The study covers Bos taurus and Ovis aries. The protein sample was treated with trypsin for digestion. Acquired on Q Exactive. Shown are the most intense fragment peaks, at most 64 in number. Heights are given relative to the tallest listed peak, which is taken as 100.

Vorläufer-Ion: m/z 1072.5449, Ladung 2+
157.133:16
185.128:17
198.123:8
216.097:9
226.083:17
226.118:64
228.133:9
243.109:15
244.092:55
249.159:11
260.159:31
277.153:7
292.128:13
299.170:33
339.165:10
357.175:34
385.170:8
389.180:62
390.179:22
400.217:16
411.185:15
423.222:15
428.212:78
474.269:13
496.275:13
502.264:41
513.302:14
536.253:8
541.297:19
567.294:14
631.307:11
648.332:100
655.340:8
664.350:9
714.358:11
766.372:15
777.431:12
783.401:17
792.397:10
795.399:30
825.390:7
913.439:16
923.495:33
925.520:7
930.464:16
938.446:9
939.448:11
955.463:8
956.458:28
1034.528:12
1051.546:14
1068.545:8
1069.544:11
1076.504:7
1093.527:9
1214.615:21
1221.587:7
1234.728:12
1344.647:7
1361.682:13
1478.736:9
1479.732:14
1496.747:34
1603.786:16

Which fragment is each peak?
260.159 -> y2, 423.222 -> y3, 648.332 -> y5, 795.399 -> y6, 923.495 -> y7, 1051.546 -> y8, 1214.615 -> y9, 1361.682 -> y10, 1603.786 -> y12, 185.128 -> b2, 299.170 -> b3, 428.212 -> b4, 541.297 -> b5, 655.340 -> b6, 783.401 -> b7, 930.464 -> b8, 1093.527 -> b9, 1221.587 -> b10, 1496.747 -> b12, 631.307 -> y5-NH3, 1034.528 -> y8-NH3, 1344.647 -> y10-NH3, 411.185 -> b4-NH3, 766.372 -> b7-NH3, 913.439 -> b8-NH3, 1076.504 -> b9-NH3, 1478.736 -> b12-H2O, 1479.732 -> b12-NH3, 157.133 -> a2, 400.217 -> a4, 513.302 -> a5, 198.123 -> int. PQ-CO, 216.097 -> int. NE-CO, 226.083 -> int. NE-H2O, 226.118 -> int. PQ, 228.133 -> int. LN, 243.109 -> int. NQ, 244.092 -> int. NE, 249.159 -> int. YL-CO, 277.153 -> int. YL, 292.128 -> int. YQ, 339.165 -> int. LNE-H2O, 357.175 -> int. LNE, 389.180 -> int. PQY, 390.179 -> int. NQF, 502.264 -> int. PQYL, 567.294 -> int. FYQK

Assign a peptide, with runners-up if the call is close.
- ALNEINQFYQKFPQYLQ, 99%